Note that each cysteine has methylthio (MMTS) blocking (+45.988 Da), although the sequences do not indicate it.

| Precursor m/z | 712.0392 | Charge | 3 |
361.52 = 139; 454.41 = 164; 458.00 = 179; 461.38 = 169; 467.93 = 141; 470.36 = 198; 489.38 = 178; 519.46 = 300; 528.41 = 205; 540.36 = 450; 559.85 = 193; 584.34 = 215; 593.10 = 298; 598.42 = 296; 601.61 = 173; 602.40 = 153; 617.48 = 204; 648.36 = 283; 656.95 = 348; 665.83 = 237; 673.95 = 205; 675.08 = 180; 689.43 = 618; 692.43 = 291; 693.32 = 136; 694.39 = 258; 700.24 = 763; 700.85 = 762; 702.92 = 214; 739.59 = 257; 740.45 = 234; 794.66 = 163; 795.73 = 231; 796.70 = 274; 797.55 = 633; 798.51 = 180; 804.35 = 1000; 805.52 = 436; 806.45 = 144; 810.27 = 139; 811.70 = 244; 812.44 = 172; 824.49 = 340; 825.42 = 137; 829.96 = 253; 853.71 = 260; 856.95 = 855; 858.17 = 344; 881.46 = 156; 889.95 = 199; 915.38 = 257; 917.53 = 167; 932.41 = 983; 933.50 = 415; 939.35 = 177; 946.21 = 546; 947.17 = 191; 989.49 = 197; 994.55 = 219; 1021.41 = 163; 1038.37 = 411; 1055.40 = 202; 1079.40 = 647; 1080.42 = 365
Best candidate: QDLDKELNVFQDSLQTLK
Confidence: confident, 99%
PTMs: none
Theoretical neutral mass: 2133.0954 Da
Matched intensity: 38%
Protein match: Prefoldin subunit 5 (BEMITA_LOCUS8313, A0A9P0ADN1)
Position in protein: 34-51
Organism: Bemisia tabaci
Neutral mass: 2133.096 Da
Fragment annotation: y4 at 489.38, b9++ at 528.41, y9++ at 540.36, y5-H2O at 584.34, b11-H2O++ at 656.95, b11++ at 665.83, y6 at 689.43, y7 at 804.35, y7 isotope at 805.52, y8-NH3 at 915.38, y8 at 932.41, y8 isotope at 933.50, b8-NH3 at 939.35, y16++ at 946.21, b17++ or y17-H2O++ at 994.55, b9 at 1055.40, y9 at 1079.40, y9 isotope at 1080.42

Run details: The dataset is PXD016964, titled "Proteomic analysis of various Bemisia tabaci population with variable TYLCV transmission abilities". The sample was obtained from Bemisia tabaci. Conditions of this sample: material: whole adult insects; medium: cotton seedlings. Proteins were proteolysed with trypsin. Recorded on LTQ Orbitrap Velos. Low-resolution MS/MS; allow 0.5 m/z on fragment masses.